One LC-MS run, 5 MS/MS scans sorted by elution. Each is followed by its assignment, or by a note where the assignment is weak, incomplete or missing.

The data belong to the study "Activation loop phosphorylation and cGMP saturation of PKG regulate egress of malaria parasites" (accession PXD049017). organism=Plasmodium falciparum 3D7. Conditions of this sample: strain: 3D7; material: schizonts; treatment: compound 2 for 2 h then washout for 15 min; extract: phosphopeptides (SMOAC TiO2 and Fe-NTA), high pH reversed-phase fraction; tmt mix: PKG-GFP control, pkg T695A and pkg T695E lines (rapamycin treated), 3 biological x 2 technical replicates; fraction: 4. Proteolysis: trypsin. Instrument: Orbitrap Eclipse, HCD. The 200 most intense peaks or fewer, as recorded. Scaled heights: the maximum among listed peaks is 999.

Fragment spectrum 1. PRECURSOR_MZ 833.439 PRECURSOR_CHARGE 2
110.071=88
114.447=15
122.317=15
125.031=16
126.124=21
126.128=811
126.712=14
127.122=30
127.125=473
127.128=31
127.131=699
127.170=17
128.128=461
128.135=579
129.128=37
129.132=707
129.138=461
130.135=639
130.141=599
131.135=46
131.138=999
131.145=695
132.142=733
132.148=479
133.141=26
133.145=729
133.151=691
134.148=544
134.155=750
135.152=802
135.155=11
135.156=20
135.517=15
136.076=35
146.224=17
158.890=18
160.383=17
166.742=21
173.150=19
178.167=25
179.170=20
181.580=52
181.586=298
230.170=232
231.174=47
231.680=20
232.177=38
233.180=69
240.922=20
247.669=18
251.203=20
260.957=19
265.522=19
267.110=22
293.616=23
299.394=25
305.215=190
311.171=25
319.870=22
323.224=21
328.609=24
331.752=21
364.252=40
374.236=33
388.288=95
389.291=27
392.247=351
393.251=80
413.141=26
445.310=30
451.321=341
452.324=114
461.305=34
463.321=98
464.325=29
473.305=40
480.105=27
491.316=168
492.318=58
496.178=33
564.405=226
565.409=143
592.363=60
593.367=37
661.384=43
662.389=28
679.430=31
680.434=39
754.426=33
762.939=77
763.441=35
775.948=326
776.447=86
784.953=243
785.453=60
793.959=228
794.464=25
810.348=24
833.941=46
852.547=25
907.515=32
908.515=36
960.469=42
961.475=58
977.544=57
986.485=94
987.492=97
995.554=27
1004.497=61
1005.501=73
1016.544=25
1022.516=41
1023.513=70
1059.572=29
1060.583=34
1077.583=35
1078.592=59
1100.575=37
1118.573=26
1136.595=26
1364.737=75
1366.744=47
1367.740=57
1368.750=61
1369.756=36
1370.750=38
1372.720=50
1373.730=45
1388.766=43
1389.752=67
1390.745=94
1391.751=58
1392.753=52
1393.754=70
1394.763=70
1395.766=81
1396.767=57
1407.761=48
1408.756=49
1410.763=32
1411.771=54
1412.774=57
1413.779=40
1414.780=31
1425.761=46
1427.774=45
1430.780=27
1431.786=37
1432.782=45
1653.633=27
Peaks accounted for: y1 +K[TMTpro] 451.321, y2 +I 564.405, y3 +D 679.430, y5 +NN 907.515, b1 +[TMTpro]-S 392.247, b2 +V 491.316, b3 +T 592.363, y7-H3PO4 1077.583, b2-H2O 473.305, b4-H3PO4 661.384, b7-H3PO4 1004.497, a1 364.252, a2 463.321, cleaved tag 305.215, tag reporter 126.124, tag reporter 126.128, tag reporter 127.122, tag reporter 127.125, tag reporter 127.128, tag reporter 127.131, tag reporter 128.128, tag reporter 128.135, tag reporter 129.128, tag reporter 129.132, tag reporter 129.138, tag reporter 130.135, tag reporter 130.141, tag reporter 131.135, tag reporter 131.138, tag reporter 131.145, tag reporter 132.142, tag reporter 132.148, tag reporter 133.141, tag reporter 133.145, tag reporter 133.151, tag reporter 134.148, tag reporter 134.155, tag reporter 135.152, tag reporter 135.155, tag reporter 135.156, b1 iso1 393.251, y1 iso1 452.324, a2 iso1 464.325, b2 iso1 492.318, y2 iso1 565.409, b3 iso1 593.367, b4-H3PO4 iso1 662.389, y5 iso1 908.515, b7-H3PO4 iso1 1005.501
Plausible peptides: {"[TMTpro]-SVTS[Phospho]NNDIK[TMTpro]": "99%"}
Calculated mass: 1664.8632 Da | Source protein: VPS13 domain-containing protein, putative (PF3D7_1346400, C0H5H6) | Location: 5211-5219 | Organism: Plasmodium falciparum | Neutral mass: 1664.863 Da

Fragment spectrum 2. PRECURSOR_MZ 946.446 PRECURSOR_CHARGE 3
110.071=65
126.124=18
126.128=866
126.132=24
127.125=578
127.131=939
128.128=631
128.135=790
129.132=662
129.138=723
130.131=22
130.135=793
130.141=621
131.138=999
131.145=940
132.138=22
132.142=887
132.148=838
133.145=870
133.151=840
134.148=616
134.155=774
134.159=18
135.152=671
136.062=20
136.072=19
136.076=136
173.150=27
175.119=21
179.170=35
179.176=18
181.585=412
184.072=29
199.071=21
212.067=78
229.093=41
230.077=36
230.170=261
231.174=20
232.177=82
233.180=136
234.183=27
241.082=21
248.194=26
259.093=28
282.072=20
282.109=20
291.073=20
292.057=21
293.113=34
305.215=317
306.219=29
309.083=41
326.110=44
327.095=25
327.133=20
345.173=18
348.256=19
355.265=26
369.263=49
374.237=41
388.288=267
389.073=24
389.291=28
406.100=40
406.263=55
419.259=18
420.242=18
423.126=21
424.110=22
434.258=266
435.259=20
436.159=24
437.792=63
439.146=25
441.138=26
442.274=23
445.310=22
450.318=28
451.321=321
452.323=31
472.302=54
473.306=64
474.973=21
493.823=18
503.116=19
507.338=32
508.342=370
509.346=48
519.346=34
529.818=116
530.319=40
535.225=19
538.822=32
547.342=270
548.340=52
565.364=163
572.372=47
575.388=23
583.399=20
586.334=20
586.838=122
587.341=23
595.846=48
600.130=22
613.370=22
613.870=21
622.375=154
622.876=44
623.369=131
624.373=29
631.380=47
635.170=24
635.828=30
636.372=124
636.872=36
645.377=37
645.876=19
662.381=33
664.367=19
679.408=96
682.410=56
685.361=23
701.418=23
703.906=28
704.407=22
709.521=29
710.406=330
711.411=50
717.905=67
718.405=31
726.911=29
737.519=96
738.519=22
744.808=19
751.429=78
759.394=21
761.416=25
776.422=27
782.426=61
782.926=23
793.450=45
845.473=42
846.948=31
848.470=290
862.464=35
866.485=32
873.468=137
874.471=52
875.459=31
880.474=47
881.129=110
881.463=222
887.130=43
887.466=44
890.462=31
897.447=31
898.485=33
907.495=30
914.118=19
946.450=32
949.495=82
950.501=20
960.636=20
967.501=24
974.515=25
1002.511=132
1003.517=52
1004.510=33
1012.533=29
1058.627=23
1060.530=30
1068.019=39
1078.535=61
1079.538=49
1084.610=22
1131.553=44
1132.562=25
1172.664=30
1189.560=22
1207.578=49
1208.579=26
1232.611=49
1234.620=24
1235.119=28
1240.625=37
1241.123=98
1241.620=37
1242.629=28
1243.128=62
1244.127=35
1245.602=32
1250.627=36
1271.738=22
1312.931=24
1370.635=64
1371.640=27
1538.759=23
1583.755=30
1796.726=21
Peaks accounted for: y1 +K[TMTpro] 451.321, y2 +G 508.342, y3 +D 623.369, y4 +Q 751.429, y5 +E 880.474, b1 +[TMTpro]-K[TMTpro] 737.519, b1 2+ 369.263, b2 2+ +H 437.792, b5 2+ +S[Phospho]DN 635.828, b6 2+ +V 685.361, y5-H2O 862.464, y6-H3PO4 949.495, y7-H3PO4 1078.535, y8-H3PO4 1207.578, y9-H3PO4 1370.635, y11-H3PO4 1583.755, b3-H3PO4 2+ 472.302, b4-H3PO4 1058.627, b4-H3PO4 2+ 529.818, b5-H3PO4 1172.664, b5-H3PO4 2+ 586.838, b6-H3PO4 1271.738, b6-H3PO4 2+ 636.372, b7-H3PO4 2+ 717.905, b8-H3PO4 2+ 782.426, b9-H3PO4 2+ 846.948, a1 709.521, prec 3+ 946.450, imm H 110.071, imm Y 136.076, cleaved tag 305.215, tag reporter 126.124, tag reporter 126.128, tag reporter 126.132, tag reporter 127.125, tag reporter 127.131, tag reporter 128.128, tag reporter 128.135, tag reporter 129.132, tag reporter 129.138, tag reporter 130.131, tag reporter 130.135, tag reporter 130.141, tag reporter 131.138, tag reporter 131.145, tag reporter 132.138, tag reporter 132.142, tag reporter 132.148, tag reporter 133.145, tag reporter 133.151, tag reporter 134.148, tag reporter 134.155, tag reporter 134.159, tag reporter 135.152, cleaved tag iso1 306.219, y1 iso1 452.323, y2 iso1 509.346, b4-H3PO4 2+ iso1 530.319, b5-H3PO4 2+ iso1 587.341, y3 iso1 624.373, b6-H3PO4 2+ iso1 636.872, b7-H3PO4 2+ iso1 718.405, b1 iso1 738.519, b8-H3PO4 2+ iso1 782.926, y6-H3PO4 iso1 950.501, y7-H3PO4 iso1 1079.538, y8-H3PO4 iso1 1208.579, y9-H3PO4 iso1 1371.640
Plausible peptides: {"[TMTpro]-K[TMTpro]HS[Phospho]DNVYEES[Phospho]EQDGK[TMTpro]": "99%"}
Calculated mass: 2836.3139 Da | Source protein: Uncharacterized protein (PF3D7_0212500, O96205) | Location: 43-57 | Organism: Plasmodium falciparum | Neutral mass: 2836.316 Da

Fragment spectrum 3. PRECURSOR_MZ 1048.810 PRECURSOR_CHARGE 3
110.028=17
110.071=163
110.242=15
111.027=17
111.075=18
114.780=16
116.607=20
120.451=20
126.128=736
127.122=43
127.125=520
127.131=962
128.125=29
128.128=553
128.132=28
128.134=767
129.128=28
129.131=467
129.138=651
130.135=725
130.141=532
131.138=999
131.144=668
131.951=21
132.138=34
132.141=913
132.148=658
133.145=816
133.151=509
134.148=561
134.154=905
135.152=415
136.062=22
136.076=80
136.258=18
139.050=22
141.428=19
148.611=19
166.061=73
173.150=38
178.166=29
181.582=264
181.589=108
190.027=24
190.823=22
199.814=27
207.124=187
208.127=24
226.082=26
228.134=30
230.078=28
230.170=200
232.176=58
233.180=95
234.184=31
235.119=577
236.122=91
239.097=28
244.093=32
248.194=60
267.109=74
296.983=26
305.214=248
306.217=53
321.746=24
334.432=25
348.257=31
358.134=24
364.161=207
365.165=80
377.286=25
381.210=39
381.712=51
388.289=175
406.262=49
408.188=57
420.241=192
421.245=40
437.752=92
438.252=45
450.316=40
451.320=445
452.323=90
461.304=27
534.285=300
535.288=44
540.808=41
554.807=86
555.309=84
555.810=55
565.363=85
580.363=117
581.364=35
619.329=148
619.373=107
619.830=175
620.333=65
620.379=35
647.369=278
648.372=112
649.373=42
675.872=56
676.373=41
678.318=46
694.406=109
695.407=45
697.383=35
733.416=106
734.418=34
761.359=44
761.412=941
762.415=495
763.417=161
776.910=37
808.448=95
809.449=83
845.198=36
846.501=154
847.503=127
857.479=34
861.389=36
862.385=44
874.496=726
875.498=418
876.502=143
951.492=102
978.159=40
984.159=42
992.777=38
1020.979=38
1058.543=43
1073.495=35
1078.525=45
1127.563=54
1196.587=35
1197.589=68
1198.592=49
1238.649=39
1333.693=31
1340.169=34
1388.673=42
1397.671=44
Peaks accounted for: y1 +K[TMTpro] 451.320, y2 +E 580.363, y3 +N 694.406, y4 +N 808.448, y6 +SY 1058.543, b1 +[TMTpro]-D 420.241, b2 +N 534.285, b3 +I 647.369, b4 +N 761.412, b5 +I 874.496, b7 2+ +PH 554.807, b8 2+ +E 619.329, b9 2+ +I 675.872, y7-H3PO4 1127.563, a3 619.373, a4 733.416, a5 846.501, internal PH-CO 207.124, internal NE-H2O 226.082, internal NI 228.134, internal PH 235.119, internal NE 244.093, internal HE 267.109, internal NNE 358.134, internal PHE 364.161, internal PHEISN 678.318, imm H 110.071, imm Y 136.076, cleaved tag 305.214, tag reporter 126.128, tag reporter 127.122, tag reporter 127.125, tag reporter 127.131, tag reporter 128.125, tag reporter 128.128, tag reporter 128.132, tag reporter 128.134, tag reporter 129.128, tag reporter 129.131, tag reporter 129.138, tag reporter 130.135, tag reporter 130.141, tag reporter 131.138, tag reporter 131.144, tag reporter 132.138, tag reporter 132.141, tag reporter 132.148, tag reporter 133.145, tag reporter 133.151, tag reporter 134.148, tag reporter 134.154, tag reporter 135.152, imm H iso1 111.075, internal PH-CO iso1 208.127, internal PH iso1 236.122, cleaved tag iso1 306.217, internal PHE iso1 365.165, b1 iso1 421.245, y1 iso1 452.323, b2 iso1 535.288, b7 2+ iso1 555.309, b7 2+ iso2 555.810, y2 iso1 581.364, b8 2+ iso1 619.830, b8 2+ iso2 620.333, a3 iso1 620.379, b3 iso1 648.372, b3 iso2 649.373, b9 2+ iso1 676.373, y3 iso1 695.407, a4 iso1 734.418, b4 iso1 762.415, b4 iso2 763.417, y4 iso1 809.449, a5 iso1 847.503, b5 iso1 875.498, b5 iso2 876.502
Plausible peptides: {"[TMTpro]-DNINIPHEISNSNS[Phospho]S[Phospho]SYNNEK[TMTpro]": "30%", "[TMTpro]-DNINIPHEISNS[Phospho]NSS[Phospho]SYNNEK[TMTpro]": "25%", "[TMTpro]-DNINIPHEIS[Phospho]NSNSS[Phospho]SYNNEK[TMTpro]": "20%", "[TMTpro]-DNINIPHEISNS[Phospho]NS[Phospho]SSYNNEK[TMTpro]": "5%"}
Same sequence; the site is what is uncertain.
Neutral mass: 3143.408 Da

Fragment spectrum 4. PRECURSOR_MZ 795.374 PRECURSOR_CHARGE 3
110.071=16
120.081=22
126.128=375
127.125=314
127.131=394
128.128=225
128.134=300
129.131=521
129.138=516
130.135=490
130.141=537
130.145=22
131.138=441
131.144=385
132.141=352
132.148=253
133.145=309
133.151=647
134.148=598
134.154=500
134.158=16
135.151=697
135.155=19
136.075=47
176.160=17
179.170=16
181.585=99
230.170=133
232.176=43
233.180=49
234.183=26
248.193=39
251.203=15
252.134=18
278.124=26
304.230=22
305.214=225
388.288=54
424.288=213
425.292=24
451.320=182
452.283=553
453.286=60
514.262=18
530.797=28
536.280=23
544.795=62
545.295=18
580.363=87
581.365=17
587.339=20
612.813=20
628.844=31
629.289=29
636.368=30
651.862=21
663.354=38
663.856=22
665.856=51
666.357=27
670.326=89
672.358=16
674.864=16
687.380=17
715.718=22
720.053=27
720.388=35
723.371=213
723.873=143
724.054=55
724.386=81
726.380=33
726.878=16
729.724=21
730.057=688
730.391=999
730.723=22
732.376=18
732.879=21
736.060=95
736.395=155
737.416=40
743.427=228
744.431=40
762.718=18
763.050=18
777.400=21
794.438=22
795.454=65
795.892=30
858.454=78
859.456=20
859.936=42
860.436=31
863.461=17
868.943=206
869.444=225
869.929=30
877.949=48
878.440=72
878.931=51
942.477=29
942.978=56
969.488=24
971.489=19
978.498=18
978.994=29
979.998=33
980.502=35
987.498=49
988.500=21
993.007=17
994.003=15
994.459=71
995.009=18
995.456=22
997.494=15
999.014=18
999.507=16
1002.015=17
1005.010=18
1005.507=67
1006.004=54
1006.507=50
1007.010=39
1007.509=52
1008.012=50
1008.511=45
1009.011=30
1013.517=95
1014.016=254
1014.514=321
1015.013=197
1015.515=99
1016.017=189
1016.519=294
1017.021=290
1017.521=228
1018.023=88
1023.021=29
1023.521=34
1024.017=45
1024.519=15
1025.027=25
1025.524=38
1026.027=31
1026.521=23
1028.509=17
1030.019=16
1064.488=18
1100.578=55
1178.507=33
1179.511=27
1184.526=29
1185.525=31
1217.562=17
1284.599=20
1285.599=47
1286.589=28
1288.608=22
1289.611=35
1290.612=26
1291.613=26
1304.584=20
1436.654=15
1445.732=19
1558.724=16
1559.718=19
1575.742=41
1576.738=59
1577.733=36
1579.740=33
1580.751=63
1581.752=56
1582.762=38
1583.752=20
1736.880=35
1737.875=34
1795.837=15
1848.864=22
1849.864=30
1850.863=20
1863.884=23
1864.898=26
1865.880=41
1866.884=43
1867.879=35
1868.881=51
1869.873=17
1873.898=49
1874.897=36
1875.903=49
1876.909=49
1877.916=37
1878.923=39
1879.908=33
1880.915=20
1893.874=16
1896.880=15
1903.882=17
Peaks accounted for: y1 +K[TMTpro] 451.320, y2 +E 580.363, y3 +Y 743.427, y4 +D 858.454, y5 +E 987.498, y6 +L 1100.578, y7 2+ +R 628.844, b1 +[TMTpro]-F 452.283, b3 +PS 636.368, b4 +T 737.416, y5-H2O 969.488, y8-H3PO4 2+ 663.354, b6-H3PO4 863.461, a1 424.288, prec-H3PO4 3+ 762.718, internal RLED 514.262, imm F 120.081, imm Y 136.075, cleaved tag 305.214, tag reporter 126.128, tag reporter 127.125, tag reporter 127.131, tag reporter 128.128, tag reporter 128.134, tag reporter 129.131, tag reporter 129.138, tag reporter 130.135, tag reporter 130.141, tag reporter 130.145, tag reporter 131.138, tag reporter 131.144, tag reporter 132.141, tag reporter 132.148, tag reporter 133.145, tag reporter 133.151, tag reporter 134.148, tag reporter 134.154, tag reporter 134.158, tag reporter 135.151, tag reporter 135.155, a1 iso1 425.292, b1 iso1 453.286, y2 iso1 581.365, y8-H3PO4 2+ iso1 663.856, y3 iso1 744.431, prec-H3PO4 3+ iso1 763.050, y4 iso1 859.456, y5 iso1 988.500
Plausible peptides: {"[TMTpro]-FPSTGS[Phospho]S[Phospho]RLEDYEK[TMTpro]": "95%"}
Calculated mass: 2383.0995 Da | Source protein: Plasmodium RESA N-terminal domain-containing protein (PF3D7_0401800, Q8I207) | Location: 286-299 | Organism: Plasmodium falciparum | Neutral mass: 2383.100 Da

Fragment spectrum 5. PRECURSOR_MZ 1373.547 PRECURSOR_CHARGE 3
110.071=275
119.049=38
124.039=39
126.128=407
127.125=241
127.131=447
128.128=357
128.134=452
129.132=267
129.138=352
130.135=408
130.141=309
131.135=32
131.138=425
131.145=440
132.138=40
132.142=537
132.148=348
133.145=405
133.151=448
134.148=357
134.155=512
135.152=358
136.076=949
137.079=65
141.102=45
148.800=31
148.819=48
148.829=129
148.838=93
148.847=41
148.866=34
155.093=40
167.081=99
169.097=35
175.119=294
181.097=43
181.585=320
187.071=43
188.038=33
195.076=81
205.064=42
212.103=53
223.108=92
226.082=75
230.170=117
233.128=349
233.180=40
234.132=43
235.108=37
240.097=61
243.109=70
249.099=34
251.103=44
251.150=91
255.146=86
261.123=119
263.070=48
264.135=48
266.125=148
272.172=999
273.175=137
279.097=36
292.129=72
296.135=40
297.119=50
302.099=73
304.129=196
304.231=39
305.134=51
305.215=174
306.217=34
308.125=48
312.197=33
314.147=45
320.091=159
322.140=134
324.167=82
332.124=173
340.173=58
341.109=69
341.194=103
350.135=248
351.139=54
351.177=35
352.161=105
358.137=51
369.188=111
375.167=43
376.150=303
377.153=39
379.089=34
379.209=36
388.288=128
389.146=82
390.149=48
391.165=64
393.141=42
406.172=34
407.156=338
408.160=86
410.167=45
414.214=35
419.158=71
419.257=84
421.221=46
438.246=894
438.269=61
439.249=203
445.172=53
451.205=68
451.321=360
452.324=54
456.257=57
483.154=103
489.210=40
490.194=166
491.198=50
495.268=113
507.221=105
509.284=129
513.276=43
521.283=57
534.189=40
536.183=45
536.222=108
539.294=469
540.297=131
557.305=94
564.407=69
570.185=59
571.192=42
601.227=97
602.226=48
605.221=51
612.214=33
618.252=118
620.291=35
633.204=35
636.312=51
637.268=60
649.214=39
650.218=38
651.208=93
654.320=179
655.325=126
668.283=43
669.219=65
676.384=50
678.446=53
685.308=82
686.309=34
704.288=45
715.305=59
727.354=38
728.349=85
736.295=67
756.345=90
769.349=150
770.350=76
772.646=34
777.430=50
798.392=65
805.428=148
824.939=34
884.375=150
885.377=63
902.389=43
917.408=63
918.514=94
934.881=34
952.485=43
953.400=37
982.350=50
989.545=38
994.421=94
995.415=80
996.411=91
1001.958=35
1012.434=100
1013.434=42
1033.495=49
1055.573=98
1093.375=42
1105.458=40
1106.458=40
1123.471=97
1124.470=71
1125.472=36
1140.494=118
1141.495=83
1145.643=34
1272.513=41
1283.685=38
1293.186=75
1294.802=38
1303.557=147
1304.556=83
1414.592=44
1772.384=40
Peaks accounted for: y1 +R 175.119, y2 +P 272.172, y4 +PS[Phospho] 536.222, y5 +T 637.268, y8 +DDD 982.350, b2 +[Acetyl]-GS 187.071, b3 +Y 350.135, b4 +G 407.156, b6 +M[Oxidation]D 669.219, y2-NH3 255.146, y3-H3PO4 341.194, y4-H3PO4 438.246, y5-H3PO4 539.294, y6-H3PO4 654.320, y7-H3PO4 769.349, y8-H3PO4 884.375, y9-H3PO4 1012.434, y9-NH3 1093.375, y10-H3PO4 1140.494, y11-H3PO4 1303.557, b3-H2O 332.124, b4-H2O 389.146, b5-CH4SO 490.194, b5-H2O 536.183, b6-CH4SO 605.221, b6-H2O 651.208, b7-CH4SO 704.288, a3 322.140, internal AP-CO 141.102, internal AP 169.097, internal GM[Oxidation] 205.064, internal SY-CO 223.108, internal PY-CO 233.128, internal AY 235.108, internal NQ 243.109, internal SY 251.103, internal LH 251.150, internal PY 261.123, internal M[Oxidation]D 263.070, internal QY-CO 264.135, internal HQ 266.125, internal YD 279.097, internal QY 292.129, internal DDA 302.099, internal SYG 308.125, internal QGQ 314.147, internal GM[Oxidation]D 320.091, internal DNQ 358.137, internal PYD 376.150, internal LHQ 379.209, internal YDN 393.141, internal NQY 406.172, internal YLH 414.214, internal GM[Oxidation]DV 419.158, internal HQGQ 451.205, internal YGM[Oxidation]D 483.154, internal PYDNQ 618.252, imm H 110.071, imm Y 136.076, tag reporter 126.128, tag reporter 127.125, tag reporter 127.131, tag reporter 128.128, tag reporter 128.134, tag reporter 129.132, tag reporter 129.138, tag reporter 130.135, tag reporter 130.141, tag reporter 131.135, tag reporter 131.138, tag reporter 131.145, tag reporter 132.138, tag reporter 132.142, tag reporter 132.148, tag reporter 133.145, tag reporter 133.151, tag reporter 134.148, tag reporter 134.155, tag reporter 135.152, imm Y iso1 137.079, internal PY-CO iso1 234.132, y2 iso1 273.175, b3 iso1 351.139, internal PYD iso1 377.153, b4 iso1 408.160, y4-H3PO4 iso1 439.249, b5-CH4SO iso1 491.198, y5-H3PO4 iso1 540.297, y6-H3PO4 iso1 655.325, y7-H3PO4 iso1 770.350, y8-H3PO4 iso1 885.377, y9-H3PO4 iso1 1013.434, y10-H3PO4 iso1 1141.495, y11-H3PO4 iso1 1304.556
Plausible peptides: {"[Acetyl]-GSYGM[Oxidation]DVDDAYLHQGQYAAPYDNQYQQDDDTPS[Phospho]PR": "90%"}
Calculated mass: 4117.6222 Da | Source protein: Glideosome associated protein with multiple membrane spans 2 (PF3D7_0423500, Q8IFN1) | Location: 2-36 | Organism: Plasmodium falciparum | Neutral mass: 4117.619 Da